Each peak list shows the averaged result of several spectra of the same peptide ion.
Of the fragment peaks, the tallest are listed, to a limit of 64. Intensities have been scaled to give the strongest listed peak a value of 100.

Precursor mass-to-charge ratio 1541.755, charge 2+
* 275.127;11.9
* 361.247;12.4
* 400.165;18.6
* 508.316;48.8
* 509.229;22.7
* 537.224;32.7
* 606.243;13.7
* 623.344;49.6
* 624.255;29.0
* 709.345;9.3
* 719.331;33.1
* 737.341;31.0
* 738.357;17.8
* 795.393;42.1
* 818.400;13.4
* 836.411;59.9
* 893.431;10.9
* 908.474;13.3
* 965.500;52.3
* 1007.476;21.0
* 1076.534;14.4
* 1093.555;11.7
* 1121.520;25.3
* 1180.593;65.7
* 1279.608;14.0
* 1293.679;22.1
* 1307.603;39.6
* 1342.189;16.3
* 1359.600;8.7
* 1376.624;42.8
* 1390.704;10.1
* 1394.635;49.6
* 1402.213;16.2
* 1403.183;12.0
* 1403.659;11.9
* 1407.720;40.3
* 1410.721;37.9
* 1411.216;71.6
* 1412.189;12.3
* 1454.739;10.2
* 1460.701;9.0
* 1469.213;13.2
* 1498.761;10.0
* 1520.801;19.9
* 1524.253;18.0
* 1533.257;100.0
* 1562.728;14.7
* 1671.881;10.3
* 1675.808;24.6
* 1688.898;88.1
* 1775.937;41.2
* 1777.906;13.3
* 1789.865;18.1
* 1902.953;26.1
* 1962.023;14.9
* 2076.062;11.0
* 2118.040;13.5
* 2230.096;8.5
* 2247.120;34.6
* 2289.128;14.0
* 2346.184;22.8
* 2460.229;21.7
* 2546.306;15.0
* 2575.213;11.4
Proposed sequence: FDHHSIVGNNWSPALNISQGLGDDFTLK
Certainty: secure
PTMs: none
Elemental formula: C138H204N38O43
Share of listed intensity explained: 91%
From protein: Ferrienterobactin receptor (fepA, P05825)
Position in protein: 454-481
Species: Escherichia coli
Residues whose order the peaks leave open: F1-D2, P13-A14, G22-D23, T26-K28
Ions assigned:
- 275.127: int. HH
- 361.247: y3+
- 400.165: b3+
- 508.316: y4+
- 509.229: a4+
- 537.224: b4+
- 606.243: b5-H2O+
- 623.344: y5+
- 624.255: b5+
- 709.345: a6+
- 719.331: b6-H2O+
- 737.341: b6+
- 738.357: b6+ isotope
- 795.393: y7+
- 818.400: b7-H2O+
- 836.411: b7+
- 893.431: b8+
- 908.474: y8+
- 965.500: y9+
- 1007.476: b9+
- 1076.534: y10-NH3+
- 1093.555: y10+
- 1121.520: b10+
- 1180.593: y11+
- 1279.608: b24-NH3++
- 1293.679: y12+
- 1307.603: b11+
- 1342.189: y25++
- 1376.624: b12-H2O+
- 1390.704: y13-NH3+
- 1394.635: b12+
- 1402.213: y26-NH3++
- 1403.659: b26-NH3++
- 1407.720: y13+
- 1410.721: y26++
- 1411.216: y26++ isotope
- 1520.801: y14+
- 1533.257: precursor-NH3++
- 1562.728: b14+
- 1671.881: y16-NH3+
- 1675.808: b15+
- 1688.898: y16+
- 1775.937: y17+
- 1789.865: b16+
- 1902.953: b17+
- 1962.023: y18+
- 2076.062: y19+
- 2118.040: b19+
- 2230.096: y21-NH3+
- 2247.120: y21+
- 2346.184: y22+
- 2546.306: y24+
- 2575.213: b24+

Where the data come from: Organism of origin: Escherichia coli. Acquired with HCD fragmentation.